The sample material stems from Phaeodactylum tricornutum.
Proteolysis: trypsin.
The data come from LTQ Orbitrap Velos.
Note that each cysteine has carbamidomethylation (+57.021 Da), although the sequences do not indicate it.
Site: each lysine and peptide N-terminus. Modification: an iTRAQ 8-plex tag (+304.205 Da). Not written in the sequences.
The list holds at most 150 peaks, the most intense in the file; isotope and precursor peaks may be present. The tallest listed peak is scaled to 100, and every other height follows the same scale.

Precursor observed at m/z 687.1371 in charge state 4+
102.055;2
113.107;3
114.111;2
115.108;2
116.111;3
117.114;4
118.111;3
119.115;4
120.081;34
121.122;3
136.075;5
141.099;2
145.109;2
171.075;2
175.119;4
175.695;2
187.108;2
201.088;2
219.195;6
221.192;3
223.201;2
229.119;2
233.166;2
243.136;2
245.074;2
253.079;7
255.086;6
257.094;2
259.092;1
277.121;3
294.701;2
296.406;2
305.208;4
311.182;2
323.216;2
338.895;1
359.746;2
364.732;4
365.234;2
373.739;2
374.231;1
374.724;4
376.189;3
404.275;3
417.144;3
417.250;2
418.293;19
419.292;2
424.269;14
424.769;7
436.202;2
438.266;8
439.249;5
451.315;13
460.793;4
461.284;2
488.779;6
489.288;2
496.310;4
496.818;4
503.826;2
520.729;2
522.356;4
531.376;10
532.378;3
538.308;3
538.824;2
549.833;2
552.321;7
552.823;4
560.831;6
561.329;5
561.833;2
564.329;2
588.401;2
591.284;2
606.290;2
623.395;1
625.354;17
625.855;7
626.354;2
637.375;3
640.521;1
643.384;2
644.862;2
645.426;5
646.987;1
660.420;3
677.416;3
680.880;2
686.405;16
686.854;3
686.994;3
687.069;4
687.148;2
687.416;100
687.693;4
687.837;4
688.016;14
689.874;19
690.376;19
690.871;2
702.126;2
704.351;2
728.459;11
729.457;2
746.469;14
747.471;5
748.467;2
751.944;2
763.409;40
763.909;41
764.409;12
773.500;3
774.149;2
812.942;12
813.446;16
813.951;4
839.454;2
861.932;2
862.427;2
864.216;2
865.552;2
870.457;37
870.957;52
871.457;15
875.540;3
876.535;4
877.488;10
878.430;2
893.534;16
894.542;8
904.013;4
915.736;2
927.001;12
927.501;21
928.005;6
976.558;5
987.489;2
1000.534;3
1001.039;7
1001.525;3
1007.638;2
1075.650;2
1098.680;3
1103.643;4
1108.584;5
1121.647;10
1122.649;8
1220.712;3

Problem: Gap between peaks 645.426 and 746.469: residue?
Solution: The gap comes to 101.043. The residue that fits is threonine (T), residue mass 101.048.

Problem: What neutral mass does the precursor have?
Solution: Evaluating 4 × (m/z − 1.00728) gives 2744.519 Da.

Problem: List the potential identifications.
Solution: IIGGTFIDVFQ(deam)EEAAKIER (confidence 99%)

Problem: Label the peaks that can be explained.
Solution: 102.055 [imm E], 113.107 [tag reporter], 114.111 [tag reporter], 115.108 [tag reporter], 116.111 [tag reporter], 117.114 [tag reporter], 118.111 [tag reporter], 119.115 [tag reporter], 121.122 [tag reporter], 175.119 [y1], 201.088 [internal EA], 229.119 [internal ID], 259.092 [internal Q(deam)E], 417.250 [y3], 418.293 [b1], 460.793 [y5(2+)], 496.310 [y6(2+)], 531.376 [b2], 532.378 [b2 13C], 552.321 [y7-NH3(2+)], 552.823 [y7-NH3(2+) 13C], 560.831 [y7(2+)], 561.329 [y7(2+) 13C], 561.833 [y7(2+) 13C2], 588.401 [b3], 625.354 [y8(2+)], 625.855 [y8(2+) 13C], 626.354 [y8(2+) 13C2], 645.426 [b4], 689.874 [y9(2+)], 690.376 [y9(2+) 13C], 728.459 [b5-H2O], 729.457 [b5-H2O 13C], 746.469 [b5], 747.471 [b5 13C], 763.409 [y10(2+)], 763.909 [y10(2+) 13C], 764.409 [y10(2+) 13C2], 812.942 [y11(2+)], 813.446 [y11(2+) 13C], 813.951 [y11(2+) 13C2], 861.932 [y12-NH3(2+)], 862.427 [y12-NH3(2+) 13C], 870.457 [y12(2+)], 870.957 [y12(2+) 13C], 871.457 [y12(2+) 13C2], 893.534 [b6], 894.542 [b6 13C], 927.001 [y13(2+)], 927.501 [y13(2+) 13C], 928.005 [y13(2+) 13C2], 1000.534 [y14(2+)], 1001.039 [y14(2+) 13C], 1103.643 [b8-H2O], 1121.647 [b8], 1122.649 [b8 13C], 1220.712 [b9]

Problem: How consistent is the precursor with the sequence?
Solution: The calculated m/z comes out at 687.1375, for an error of -0.6 ppm.